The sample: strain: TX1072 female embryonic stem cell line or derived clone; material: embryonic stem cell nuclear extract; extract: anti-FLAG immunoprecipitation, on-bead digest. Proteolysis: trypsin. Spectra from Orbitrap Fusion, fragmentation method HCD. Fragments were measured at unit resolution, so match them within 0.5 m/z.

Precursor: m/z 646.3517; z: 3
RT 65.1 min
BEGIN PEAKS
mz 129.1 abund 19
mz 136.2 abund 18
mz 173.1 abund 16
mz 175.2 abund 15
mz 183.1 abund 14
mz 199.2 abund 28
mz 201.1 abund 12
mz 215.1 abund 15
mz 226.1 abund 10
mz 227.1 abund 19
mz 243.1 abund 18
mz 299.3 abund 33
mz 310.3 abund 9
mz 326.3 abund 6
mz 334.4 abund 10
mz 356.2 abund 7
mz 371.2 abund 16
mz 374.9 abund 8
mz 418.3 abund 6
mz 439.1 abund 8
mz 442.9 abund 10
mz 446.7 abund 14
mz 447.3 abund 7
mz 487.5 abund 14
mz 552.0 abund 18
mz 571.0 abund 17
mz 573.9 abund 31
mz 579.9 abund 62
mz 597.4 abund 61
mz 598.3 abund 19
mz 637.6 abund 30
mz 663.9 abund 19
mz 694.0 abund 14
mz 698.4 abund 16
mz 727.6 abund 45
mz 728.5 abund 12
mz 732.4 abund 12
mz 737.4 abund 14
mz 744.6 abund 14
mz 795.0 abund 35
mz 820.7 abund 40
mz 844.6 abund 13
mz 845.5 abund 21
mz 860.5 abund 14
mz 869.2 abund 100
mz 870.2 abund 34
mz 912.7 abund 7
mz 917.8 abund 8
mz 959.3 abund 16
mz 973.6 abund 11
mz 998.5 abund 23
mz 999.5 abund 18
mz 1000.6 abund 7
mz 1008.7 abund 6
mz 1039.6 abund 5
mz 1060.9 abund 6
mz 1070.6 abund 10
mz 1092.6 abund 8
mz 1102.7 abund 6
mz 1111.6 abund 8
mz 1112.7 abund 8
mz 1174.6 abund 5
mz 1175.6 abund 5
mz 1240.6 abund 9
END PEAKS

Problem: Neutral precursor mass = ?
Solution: 1936.033 Da, where the mass equals 3 times (m/z − 1.00728).

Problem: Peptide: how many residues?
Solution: Residue count: 16.

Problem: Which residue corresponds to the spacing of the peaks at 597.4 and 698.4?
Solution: Difference 101.0, in line with threonine (T) (residue mass 101.0).

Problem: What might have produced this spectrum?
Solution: LSPWNRIPQFTPEVPR (near certain)

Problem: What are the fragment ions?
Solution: 869.2 y14++, 579.9 y14+++, 597.4 y5, 727.6 y12++, 820.7 y13++, 299.3 y5++, 845.5 y7, 173.1 a2, 698.4 y6, 371.2 y3, 175.2 y1, 737.4 b6-NH3, 487.5 y8++, 183.1 b2-H2O, 201.1 b2, 973.6 y8, 1070.6 y9, 1092.6 b9, 912.7 y15++, 447.3 y11+++

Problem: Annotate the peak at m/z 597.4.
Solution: It is y5 at m/z 597.4: the last 5 residues (PEVPR), charge 1+.

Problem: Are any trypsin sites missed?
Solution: Missed cleavages: 1; C-terminal to R6.

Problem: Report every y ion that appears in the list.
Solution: y1, y3, y5, y6, y7, y8, y9, y11, y12, y13, y14 and y15.